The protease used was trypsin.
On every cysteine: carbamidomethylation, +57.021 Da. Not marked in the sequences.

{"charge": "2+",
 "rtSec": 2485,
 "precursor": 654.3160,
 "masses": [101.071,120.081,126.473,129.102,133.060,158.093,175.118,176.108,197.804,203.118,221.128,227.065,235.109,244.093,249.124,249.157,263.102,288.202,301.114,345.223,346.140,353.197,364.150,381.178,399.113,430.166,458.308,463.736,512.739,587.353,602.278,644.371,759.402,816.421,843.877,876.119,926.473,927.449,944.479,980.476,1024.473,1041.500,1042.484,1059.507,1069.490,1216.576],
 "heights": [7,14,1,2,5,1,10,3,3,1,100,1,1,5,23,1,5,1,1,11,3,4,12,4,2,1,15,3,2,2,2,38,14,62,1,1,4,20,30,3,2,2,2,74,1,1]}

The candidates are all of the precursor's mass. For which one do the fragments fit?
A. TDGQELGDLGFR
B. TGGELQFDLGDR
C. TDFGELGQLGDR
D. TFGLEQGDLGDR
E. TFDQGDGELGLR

E fits best.

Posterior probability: 99%
Marked peaks: imm Q = 101.07, imm F = 120.08, y(1)-NH3 = 158.09, y(1) = 175.12, a(2) = 221.13, internal FD-CO = 235.11, internal DQ = 244.09, b(2) = 249.12, internal FD = 263.10, y(2) = 288.20, internal DQG = 301.11, y(3) = 345.22, b(3)-H2O = 346.14, b(3) = 364.15, y(4) = 458.31, y(9)-H2O++ = 463.74, y(5) = 587.35, y(6) = 644.37, y(7) = 759.40, y(8) = 816.42, y(9)-H2O = 926.47, y(9)-NH3 = 927.45, y(9) = 944.48, y(10)-H2O = 1041.50, y(10)-NH3 = 1042.48, y(10) = 1059.51